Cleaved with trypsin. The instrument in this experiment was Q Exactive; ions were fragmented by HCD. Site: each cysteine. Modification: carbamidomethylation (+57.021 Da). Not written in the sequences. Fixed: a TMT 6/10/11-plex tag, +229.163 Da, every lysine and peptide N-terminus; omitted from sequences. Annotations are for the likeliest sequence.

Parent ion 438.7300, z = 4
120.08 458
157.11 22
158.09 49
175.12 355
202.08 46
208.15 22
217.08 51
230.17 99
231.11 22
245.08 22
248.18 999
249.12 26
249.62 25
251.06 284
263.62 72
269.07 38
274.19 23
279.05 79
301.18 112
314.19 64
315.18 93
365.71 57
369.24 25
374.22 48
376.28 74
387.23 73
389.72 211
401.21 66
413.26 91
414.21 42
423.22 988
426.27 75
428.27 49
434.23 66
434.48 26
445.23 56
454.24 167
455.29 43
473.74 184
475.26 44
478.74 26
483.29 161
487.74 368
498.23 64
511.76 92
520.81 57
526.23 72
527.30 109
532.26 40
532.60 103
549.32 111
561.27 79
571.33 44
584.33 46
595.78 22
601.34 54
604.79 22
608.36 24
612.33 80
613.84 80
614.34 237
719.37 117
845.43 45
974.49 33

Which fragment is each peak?
175.12 = y1 +R, 389.72 = y6²⁺, 454.24 = y7²⁺ +E, 511.76 = y8²⁺ +D, 315.18 = b4²⁺, 365.71 = b5²⁺ +T, 845.43 = b6 +D, 423.22 = b6²⁺, 487.74 = b7²⁺ +E, 561.27 = b8²⁺ +F, 604.79 = b9²⁺ +S, 157.11 = y1-H2O, 158.09 = y1-NH3, 314.19 = y2-NH3, 413.26 = y3-NH3, 527.30 = y4-NH3, 614.34 = y5-NH3, 445.23 = y7-H2O²⁺, 426.27 = b2-NH3, 483.29 = b3-NH3, 612.33 = b4-NH3, 414.21 = b6-H2O²⁺, 478.74 = b7-H2O²⁺, 595.78 = b9-H2O²⁺, 434.23 = precursor-H2O⁴⁺, 434.48 = precursor-NH3⁴⁺, 202.08 = internal-SN, 217.08 = internal-TD, 245.08 = internal-DE, 120.08 = imm(F), 230.17 = whole tag

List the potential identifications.
RGGETDEFSNVRR (prob. 0.99)